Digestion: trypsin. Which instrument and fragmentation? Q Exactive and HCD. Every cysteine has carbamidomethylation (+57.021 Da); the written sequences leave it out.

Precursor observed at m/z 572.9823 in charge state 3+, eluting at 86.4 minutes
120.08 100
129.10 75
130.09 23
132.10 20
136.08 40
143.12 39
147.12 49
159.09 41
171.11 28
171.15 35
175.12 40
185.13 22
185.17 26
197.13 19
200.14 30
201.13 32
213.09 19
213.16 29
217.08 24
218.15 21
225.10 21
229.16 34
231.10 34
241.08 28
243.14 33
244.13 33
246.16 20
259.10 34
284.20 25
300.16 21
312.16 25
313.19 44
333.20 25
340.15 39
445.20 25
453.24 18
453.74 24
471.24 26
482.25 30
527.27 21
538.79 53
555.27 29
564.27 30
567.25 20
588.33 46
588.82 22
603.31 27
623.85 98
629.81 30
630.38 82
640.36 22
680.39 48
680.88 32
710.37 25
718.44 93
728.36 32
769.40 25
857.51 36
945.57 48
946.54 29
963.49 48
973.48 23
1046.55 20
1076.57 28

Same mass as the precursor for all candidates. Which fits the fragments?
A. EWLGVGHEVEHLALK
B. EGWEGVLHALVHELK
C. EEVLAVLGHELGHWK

Final answer: C, EEVLAVLGHELGHWK.

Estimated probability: 99%
Peak annotations: {"y1-H2O": 129.10, "y1-NH3": 130.09, "y1": 147.12, "W immonium": 159.09, "a2": 231.10, "b2-H2O": 241.08, "b2": 259.10, "int(VLA)": 284.20, "y2": 333.20, "b3-H2O": 340.15, "b4-H2O": 453.24, "y7++": 453.74, "b4": 471.24, "y8++": 482.25, "y4": 527.27, "y9++": 538.79, "y10++": 588.33, "y11++": 623.85, "y5": 640.36, "y12++": 680.39, "y6": 769.40, "y8": 963.49, "y9": 1076.57}